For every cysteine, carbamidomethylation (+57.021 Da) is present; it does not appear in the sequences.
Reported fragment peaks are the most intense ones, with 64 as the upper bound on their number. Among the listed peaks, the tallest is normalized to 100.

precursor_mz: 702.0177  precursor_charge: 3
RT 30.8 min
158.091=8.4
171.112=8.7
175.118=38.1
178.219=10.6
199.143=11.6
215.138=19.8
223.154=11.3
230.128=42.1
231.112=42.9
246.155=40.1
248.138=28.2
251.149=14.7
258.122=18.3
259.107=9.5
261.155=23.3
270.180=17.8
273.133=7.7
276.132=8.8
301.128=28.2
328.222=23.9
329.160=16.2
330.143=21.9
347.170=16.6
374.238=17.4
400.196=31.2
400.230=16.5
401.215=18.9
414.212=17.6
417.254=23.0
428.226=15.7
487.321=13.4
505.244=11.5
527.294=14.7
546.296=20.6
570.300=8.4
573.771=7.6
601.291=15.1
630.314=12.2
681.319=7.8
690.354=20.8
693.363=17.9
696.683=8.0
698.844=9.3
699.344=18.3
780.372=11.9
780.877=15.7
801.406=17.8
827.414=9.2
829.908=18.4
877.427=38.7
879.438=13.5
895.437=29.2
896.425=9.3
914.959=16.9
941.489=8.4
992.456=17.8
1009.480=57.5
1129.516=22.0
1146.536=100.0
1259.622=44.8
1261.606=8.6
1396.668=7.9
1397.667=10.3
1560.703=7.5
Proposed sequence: QFAVVYHLHNW[+15.9949]FENKR
Confidence in the match: probable, 90%
Mods: oxidation on W11; Calculated mass: 2103.0439 Da; Explained intensity: 72%; Bonds covered: 13 of 15; From protein: NADH-quinone oxidoreductase subunit C (nuoC, A5FKI8); Taxon: Flavobacterium johnsoniae; Residues whose order the peaks leave open: Q1-F2, N14-K15
Explained peaks:
158.091	y1-NH3
171.112	AV internal
175.118	y1
199.143	VV internal
223.154	HL-CO internal
248.138	a2
251.149	HL internal
258.122	b2-H2O
259.107	b2-NH3
270.180	AVV internal
273.133	YH-CO internal
276.132	b2
301.128	YH internal
329.160	b3-H2O
330.143	b3-NH3
347.170	b3
400.196	VYH internal
400.230	y3-NH3
414.212	b7-H2O^2
417.254	y3
428.226	b4-H2O
505.244	y7^2
527.294	b5-H2O
546.296	y4
573.771	y8^2
630.314	y9^2
690.354	b6-H2O
693.363	y5
698.844	y10^2
780.372	y11^2
780.877	y11^2 13C
827.414	b7-H2O
829.908	y12^2
877.427	y6-H2O
879.438	y13^2
895.437	y6
914.959	y14^2
941.489	b8-NH3
992.456	y7-NH3
1009.480	y7
1129.516	y8-NH3
1146.536	y8
1259.622	y9
1396.668	y10
1397.667	y10 13C

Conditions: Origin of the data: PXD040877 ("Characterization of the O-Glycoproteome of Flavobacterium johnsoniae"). The sample is from Flavobacterium johnsoniae UW101. Experimental condition: strain: UW101; material: soluble fraction; extract: SDS-PAGE gel bands, trypsin digest. The peptides come from proteins digested with trypsin. Data were collected on Orbitrap Fusion Lumos.